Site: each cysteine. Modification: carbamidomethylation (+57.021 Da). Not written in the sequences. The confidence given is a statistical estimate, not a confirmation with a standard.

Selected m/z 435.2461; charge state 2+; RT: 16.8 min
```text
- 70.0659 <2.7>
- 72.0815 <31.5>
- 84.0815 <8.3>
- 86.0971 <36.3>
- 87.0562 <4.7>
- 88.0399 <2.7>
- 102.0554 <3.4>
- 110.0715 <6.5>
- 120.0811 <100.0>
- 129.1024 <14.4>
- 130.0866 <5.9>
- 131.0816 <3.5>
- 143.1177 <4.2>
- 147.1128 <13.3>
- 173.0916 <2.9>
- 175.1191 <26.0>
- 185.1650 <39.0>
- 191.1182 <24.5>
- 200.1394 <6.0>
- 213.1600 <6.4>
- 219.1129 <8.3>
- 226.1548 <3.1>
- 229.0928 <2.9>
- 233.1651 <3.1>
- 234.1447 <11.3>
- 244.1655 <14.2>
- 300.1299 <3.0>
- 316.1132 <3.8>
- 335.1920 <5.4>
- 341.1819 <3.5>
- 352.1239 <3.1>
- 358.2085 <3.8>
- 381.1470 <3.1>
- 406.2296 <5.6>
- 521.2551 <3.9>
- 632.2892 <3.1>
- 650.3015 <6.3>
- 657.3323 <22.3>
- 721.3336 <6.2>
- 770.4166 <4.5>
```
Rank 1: VLGGNANPK (confident, 99%)
Modified residues: none | Molecular formula: C37H64N12O12 | Monoisotopic mass: 868.4767 Da | Error: +1.1 ppm | Matched intensity: 48% | Bonds covered: 5 of 8 | From protein: Large ribosomal subunit protein P2 (rplp-2.2, Q9U1X9) | Position in protein: 11-19 | Neutral mass: 868.478 Da | Cleavage: one end was not made by the enzyme
Ions assigned: immonium P (70.0659) | immonium V (72.0815) | immonium K-NH3 (84.0815) | immonium L/I (86.0971) | immonium N (87.0562) | y1-H2O (129.1024) | y1-NH3 (130.0866) | y1 (147.1128) | a2 (185.1650) | b2 (213.1600) | y2-H2O (226.1548) | internal GGN (229.0928) | y2 (244.1655) | internal NAN (300.1299) | y3-NH3 (341.1819) | y3 (358.2085) | y7 (657.3323) | y8 (770.4166)

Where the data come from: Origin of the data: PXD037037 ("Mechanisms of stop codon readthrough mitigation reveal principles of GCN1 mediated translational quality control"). The study covers Caenorhabditis elegans and Homo sapiens. The digest was prepared with trypsin. The fragmentation method was HCD, and the measurements were made on Q Exactive HF.